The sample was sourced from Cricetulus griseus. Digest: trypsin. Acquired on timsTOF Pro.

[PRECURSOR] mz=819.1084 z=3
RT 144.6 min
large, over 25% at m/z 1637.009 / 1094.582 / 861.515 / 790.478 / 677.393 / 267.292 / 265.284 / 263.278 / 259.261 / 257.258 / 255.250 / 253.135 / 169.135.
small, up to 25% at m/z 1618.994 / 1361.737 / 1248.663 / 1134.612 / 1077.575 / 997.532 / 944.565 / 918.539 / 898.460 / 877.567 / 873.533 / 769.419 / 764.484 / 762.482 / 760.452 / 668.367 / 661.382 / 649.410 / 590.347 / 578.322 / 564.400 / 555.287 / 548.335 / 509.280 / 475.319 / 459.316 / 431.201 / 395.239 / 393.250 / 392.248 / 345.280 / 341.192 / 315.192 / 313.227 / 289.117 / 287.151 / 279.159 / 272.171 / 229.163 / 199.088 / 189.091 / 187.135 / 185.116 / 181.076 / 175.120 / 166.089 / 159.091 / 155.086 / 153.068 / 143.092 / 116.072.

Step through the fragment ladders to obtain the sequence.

The neutral mass of the precursor (m/z 819.1084, 3+) is 2454.303 Da.

Stepping through the y ions from the C-terminus, beginning from water plus a proton (19.018):
y1 175.120: +156.102 = R
y2 272.171: +97.051 = P
y 555.287: +283.116 = a gap, perhaps P + W
y 668.367: +113.080 = L/I
y 769.419: +101.052 = T
y 898.460: +129.041 = E
y 997.532: +99.072 = V
y 1094.582: +97.050 = P
From the final y ion to the full peptide (MH+): 1360.73 = a stretch of undetermined residues

The b-ion series, read from the N-terminus, with a start of 1.007 (one proton):
b1 392.248: +391.241 = S with the terminal +304.21
b2 578.322: +186.074 = W
b3 677.393: +99.071 = V
b4 790.478: +113.085 = L/I
b5 861.515: +71.037 = A
b6 918.539: +57.024 = G
b8 1134.612: +216.073 = a gap, perhaps D + T, or E + S
b9 1248.663: +114.051 = N
b10 1361.737: +113.074 = L/I

That gives [+304.2071]-SWVLAG[216.073 Da]NLPVETL[283.116 Da]PR; these steps do not settle the rest. Leu and Ile weigh the same, so both are written L.

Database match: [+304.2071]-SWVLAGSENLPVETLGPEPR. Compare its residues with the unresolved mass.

The gap of 216.073 is SE, calculated 216.075.
The gap of 283.116 is GPE, calculated 283.117.
Whole peptide: calculated 2454.308 Da, measured 2454.303.

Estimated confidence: 99%
Assigned peaks:
m/z 175.120: y1
m/z 272.171: y2
m/z 555.287: y5
m/z 668.367: y6
m/z 769.419: y7
m/z 898.460: y8
m/z 997.532: y9
m/z 1094.582: y10
m/z 392.248: b1
m/z 578.322: b2
m/z 677.393: b3
m/z 790.478: b4
m/z 861.515: b5
m/z 918.539: b6
m/z 1134.612: b8
m/z 1248.663: b9
m/z 1361.737: b10
m/z 762.482: a4
m/z 159.091: W immonium